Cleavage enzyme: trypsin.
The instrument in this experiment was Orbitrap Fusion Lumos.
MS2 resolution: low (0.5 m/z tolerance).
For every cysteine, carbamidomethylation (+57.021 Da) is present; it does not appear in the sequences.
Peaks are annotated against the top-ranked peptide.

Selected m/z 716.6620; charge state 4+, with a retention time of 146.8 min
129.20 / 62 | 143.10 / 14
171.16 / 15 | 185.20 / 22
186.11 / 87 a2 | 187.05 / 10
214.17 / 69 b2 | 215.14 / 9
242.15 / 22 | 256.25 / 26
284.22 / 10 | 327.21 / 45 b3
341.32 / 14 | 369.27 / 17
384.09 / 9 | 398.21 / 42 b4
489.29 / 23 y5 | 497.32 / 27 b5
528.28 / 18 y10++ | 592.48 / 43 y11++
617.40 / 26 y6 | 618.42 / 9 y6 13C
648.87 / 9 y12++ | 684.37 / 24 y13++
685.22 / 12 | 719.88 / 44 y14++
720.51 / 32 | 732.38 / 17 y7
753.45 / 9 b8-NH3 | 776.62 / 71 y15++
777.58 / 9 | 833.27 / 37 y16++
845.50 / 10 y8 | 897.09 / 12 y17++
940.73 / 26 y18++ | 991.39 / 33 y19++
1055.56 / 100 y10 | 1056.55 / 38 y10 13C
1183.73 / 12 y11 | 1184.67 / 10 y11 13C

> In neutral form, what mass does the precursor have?
Result 2862.619 Da; calc: (m/z − 1.00728) × 4.

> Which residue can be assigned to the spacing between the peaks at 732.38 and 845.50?
Delta = 113.12; match: leucine or isoleucine (L/I) (residue mass 113.08).

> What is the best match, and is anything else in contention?
* NVIAVADSLTSQLLAALKPLIDQGGLSR: 99%

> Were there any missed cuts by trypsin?
No, none.